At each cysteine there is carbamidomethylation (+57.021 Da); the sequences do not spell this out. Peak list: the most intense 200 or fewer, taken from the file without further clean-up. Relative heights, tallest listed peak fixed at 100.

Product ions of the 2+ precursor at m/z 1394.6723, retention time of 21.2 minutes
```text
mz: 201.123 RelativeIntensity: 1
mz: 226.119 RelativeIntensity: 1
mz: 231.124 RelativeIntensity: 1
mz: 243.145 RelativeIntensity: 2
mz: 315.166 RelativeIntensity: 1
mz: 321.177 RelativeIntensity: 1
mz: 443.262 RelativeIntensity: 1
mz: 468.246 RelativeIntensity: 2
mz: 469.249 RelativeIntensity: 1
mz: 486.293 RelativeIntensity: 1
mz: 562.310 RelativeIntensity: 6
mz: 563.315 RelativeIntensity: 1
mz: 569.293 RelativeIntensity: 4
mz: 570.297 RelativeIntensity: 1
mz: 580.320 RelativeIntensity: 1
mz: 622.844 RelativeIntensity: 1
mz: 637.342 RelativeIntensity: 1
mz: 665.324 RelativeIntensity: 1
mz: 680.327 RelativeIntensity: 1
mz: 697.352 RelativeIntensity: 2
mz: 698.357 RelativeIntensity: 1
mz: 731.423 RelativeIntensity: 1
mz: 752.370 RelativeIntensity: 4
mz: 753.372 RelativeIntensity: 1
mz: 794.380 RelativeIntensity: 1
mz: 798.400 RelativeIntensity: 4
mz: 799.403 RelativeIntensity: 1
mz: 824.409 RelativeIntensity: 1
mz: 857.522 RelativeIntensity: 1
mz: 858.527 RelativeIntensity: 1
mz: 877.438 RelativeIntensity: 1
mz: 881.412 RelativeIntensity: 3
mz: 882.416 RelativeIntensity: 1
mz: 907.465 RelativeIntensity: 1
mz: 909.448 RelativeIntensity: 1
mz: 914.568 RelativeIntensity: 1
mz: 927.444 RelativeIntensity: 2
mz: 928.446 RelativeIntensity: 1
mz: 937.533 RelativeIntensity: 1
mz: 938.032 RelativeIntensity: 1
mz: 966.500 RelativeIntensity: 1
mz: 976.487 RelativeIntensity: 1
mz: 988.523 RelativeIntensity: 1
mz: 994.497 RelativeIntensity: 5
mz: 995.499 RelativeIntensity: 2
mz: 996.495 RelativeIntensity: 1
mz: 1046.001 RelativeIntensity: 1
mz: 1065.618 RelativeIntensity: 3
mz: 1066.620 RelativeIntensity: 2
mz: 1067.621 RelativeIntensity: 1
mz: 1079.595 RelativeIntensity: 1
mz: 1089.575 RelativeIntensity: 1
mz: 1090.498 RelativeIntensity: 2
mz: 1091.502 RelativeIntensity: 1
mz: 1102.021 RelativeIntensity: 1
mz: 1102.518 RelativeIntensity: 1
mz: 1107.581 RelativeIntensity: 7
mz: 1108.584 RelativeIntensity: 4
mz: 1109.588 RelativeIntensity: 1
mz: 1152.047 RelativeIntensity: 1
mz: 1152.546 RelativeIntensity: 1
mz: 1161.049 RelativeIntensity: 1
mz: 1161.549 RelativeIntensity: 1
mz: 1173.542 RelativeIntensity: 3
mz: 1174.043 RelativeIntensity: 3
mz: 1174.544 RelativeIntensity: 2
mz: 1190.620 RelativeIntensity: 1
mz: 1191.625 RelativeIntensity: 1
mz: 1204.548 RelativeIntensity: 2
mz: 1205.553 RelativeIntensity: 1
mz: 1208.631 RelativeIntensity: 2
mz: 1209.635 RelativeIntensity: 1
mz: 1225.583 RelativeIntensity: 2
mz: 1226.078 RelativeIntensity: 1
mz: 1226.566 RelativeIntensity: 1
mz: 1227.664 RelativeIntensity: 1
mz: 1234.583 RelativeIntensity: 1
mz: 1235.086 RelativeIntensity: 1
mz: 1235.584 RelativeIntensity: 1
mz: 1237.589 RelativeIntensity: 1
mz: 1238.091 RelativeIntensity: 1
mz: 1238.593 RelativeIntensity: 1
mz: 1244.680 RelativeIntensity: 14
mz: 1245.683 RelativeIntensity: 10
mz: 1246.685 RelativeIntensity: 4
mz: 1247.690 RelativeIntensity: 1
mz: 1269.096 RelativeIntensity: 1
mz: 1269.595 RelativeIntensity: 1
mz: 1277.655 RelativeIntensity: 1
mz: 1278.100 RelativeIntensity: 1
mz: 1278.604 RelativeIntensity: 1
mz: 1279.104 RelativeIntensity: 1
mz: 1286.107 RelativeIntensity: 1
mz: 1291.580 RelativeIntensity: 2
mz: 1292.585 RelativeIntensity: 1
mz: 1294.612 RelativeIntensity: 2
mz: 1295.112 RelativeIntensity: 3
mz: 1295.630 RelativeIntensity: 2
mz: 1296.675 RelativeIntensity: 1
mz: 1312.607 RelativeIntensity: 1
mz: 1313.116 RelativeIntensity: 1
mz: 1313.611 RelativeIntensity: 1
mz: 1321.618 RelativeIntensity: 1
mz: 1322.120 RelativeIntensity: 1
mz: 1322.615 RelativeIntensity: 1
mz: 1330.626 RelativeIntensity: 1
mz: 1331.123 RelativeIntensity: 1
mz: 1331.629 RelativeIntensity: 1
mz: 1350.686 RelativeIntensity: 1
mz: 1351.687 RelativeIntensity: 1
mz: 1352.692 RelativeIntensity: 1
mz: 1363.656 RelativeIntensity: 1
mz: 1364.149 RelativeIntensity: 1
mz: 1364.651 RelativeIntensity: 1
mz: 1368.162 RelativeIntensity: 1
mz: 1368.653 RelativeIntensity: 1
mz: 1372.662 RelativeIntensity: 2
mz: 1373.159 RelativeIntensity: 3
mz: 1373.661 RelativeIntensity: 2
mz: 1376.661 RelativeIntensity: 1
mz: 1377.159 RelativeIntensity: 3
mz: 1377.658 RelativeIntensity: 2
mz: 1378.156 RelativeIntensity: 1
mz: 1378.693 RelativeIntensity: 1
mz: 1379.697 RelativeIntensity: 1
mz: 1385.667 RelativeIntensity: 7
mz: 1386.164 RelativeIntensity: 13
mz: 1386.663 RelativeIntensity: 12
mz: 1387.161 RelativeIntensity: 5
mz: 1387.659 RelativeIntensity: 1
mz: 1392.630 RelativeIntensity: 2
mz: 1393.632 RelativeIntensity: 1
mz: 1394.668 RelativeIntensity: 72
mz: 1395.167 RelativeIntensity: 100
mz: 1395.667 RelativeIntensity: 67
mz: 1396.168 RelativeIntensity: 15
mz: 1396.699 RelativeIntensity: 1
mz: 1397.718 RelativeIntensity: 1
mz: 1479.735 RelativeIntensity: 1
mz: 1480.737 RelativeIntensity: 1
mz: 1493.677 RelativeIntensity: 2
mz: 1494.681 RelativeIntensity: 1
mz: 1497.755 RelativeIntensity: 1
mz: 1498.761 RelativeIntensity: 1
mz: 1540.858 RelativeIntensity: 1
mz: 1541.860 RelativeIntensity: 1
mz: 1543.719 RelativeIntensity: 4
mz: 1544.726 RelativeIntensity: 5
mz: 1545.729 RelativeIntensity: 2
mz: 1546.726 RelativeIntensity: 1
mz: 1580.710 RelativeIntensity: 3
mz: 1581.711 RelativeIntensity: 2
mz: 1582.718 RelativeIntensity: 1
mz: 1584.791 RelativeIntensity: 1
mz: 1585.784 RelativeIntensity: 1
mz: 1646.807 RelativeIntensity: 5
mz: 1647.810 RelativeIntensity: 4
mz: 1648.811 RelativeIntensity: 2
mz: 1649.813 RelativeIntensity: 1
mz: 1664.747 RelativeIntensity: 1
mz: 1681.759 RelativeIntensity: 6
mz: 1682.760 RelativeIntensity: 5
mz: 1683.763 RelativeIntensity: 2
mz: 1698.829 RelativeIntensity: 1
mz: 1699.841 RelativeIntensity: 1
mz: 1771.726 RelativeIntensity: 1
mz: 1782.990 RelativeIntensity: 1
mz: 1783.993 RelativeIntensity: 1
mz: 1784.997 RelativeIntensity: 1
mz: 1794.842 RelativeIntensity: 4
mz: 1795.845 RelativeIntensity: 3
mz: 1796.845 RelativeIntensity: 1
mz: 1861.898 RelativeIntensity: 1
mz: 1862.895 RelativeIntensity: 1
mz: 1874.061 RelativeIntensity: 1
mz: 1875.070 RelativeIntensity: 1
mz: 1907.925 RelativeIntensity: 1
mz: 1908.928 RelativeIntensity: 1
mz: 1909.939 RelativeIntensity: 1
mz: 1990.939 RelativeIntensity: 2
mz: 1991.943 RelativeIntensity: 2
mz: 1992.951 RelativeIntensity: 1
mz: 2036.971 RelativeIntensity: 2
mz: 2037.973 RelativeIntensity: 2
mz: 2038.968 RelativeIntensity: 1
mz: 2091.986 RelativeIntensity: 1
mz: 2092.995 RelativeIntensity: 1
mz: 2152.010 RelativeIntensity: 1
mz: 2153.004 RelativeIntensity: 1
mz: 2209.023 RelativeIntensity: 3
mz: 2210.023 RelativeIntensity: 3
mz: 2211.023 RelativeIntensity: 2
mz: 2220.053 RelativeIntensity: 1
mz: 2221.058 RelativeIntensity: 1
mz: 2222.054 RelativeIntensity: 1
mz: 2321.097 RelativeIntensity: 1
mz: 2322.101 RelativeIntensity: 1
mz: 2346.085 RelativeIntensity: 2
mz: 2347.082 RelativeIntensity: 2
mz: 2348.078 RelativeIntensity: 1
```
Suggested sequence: TVNKHGDEIITSTTSNYETQTFSSK
Match confidence: 99%
Competing matches: nothing close
Mods: none
Elemental formula: C118H186N32O46
Precursor mass error: +3.6 ppm
Share of listed intensity explained: 82%
Bond coverage: 23 of 24
Organism: Homo sapiens
Residues whose order the peaks leave open: T1-V2
Explained peaks: 201.123 b2 | 243.145 NK internal | 315.166 b3 | 321.177 y3 | 443.262 b4 | 468.246 y4 | 469.249 y4 M+1 | 562.310 b5-H2O | 563.315 b5-H2O M+1 | 569.293 y5 | 570.297 y5 M+1 | 580.320 b5 | 637.342 b6 | 680.327 y6-NH3 | 697.352 y6 | 698.357 y6 M+1 | 752.370 b7 | 753.372 b7 M+1 | 798.400 y7 | 799.403 y7 M+1 | 881.412 b8 | 882.416 b8 M+1 | 927.444 y8 | 928.446 y8 M+1 | 966.500 a9 | 976.487 b9-H2O | 994.497 b9 | 995.499 b9 M+1 | 996.495 b9 M+2 | 1089.575 b10-H2O | 1090.498 y9 | 1091.502 y9 M+1 | 1102.021 b20-NH3(2+) | 1102.518 b20-NH3(2+) M+1 | 1107.581 b10 | 1108.584 b10 M+1 | 1109.588 b10 M+2 | 1152.047 b21-H2O(2+) | 1152.546 b21-H2O(2+) M+1 | 1161.049 b21(2+) | 1161.549 b21(2+) M+1 | 1173.542 y21(2+) | 1174.043 y21(2+) M+1 | 1174.544 y21(2+) M+2 | 1190.620 b11-H2O | 1191.625 b11-H2O M+1 | 1204.548 y10 | 1205.553 y10 M+1 | 1208.631 b11 | 1209.635 b11 M+1 | 1225.583 b22-H2O(2+) | 1226.078 b22-H2O(2+) M+1 | 1234.583 b22(2+) | 1235.086 b22(2+) M+1 | 1235.584 b22(2+) M+2 | 1237.589 y22(2+) | 1238.091 y22(2+) M+1 | 1238.593 y22(2+) M+2 | 1269.096 b23-H2O(2+) | 1269.595 b23-H2O(2+) M+1 | 1277.655 b12-H2O | 1278.100 b23(2+) | 1278.604 b23(2+) M+1 | 1279.104 b23(2+) M+2 | 1286.107 y23-NH3(2+) | 1291.580 y11 | 1292.585 y11 M+1 | 1294.612 y23(2+) | 1295.112 y23(2+) M+1 | 1312.607 b24-H2O(2+) | 1313.116 b24-H2O(2+) M+1 | 1313.611 b24-H2O(2+) M+2 | 1321.618 b24(2+) | 1322.120 b24(2+) M+1 | 1322.615 b24(2+) M+2 | 1378.693 b13-H2O | 1379.697 b13-H2O M+1 | 1385.667 parent-H2O(2+) | 1386.164 parent-H2O(2+) M+1 | 1386.663 parent-H2O(2+) M+2 | 1387.161 parent-H2O(2+) M+3 | 1392.630 y12 | 1393.632 y12 M+1 | 1394.668 parent(2+) | 1395.167 parent(2+) M+1 | 1395.667 parent(2+) M+2 | 1396.168 parent(2+) M+3 | 1396.699 b13 | 1479.735 b14-H2O | 1480.737 b14-H2O M+1 | 1493.677 y13 | 1494.681 y13 M+1 | 1497.755 b14 | 1498.761 b14 M+1 | 1580.710 y14 | 1581.711 y14 M+1 | 1582.718 y14 M+2 | 1584.791 b15 | 1585.784 b15 M+1 | 1681.759 y15 | 1682.760 y15 M+1 | 1683.763 y15 M+2 | 1698.829 b16 | 1699.841 b16 M+1 | 1794.842 y16 | 1795.845 y16 M+1 | 1796.845 y16 M+2 | 1861.898 b17 | 1862.895 b17 M+1 | 1907.925 y17 | 1908.928 y17 M+1 | 1909.939 y17 M+2 | 1990.939 b18 | 1991.943 b18 M+1 | 1992.951 b18 M+2 | 2036.971 y18 | 2037.973 y18 M+1 | 2038.968 y18 M+2 | 2091.986 b19 | 2092.995 b19 M+1 | 2152.010 y19 | 2153.004 y19 M+1 | 2209.023 y20 | 2210.023 y20 M+1 | 2211.023 y20 M+2 | 2220.053 b20 | 2221.058 b20 M+1 | 2222.054 b20 M+2 | 2321.097 b21 | 2322.101 b21 M+1 | 2346.085 y21 | 2347.082 y21 M+1 | 2348.078 y21 M+2

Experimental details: Sample source (organism): Homo sapiens. Experimental condition: strain: HEK293T; material: cells; treatment: control immunoprecipitation. Cleaved with trypsin. The fragmentation method was HCD.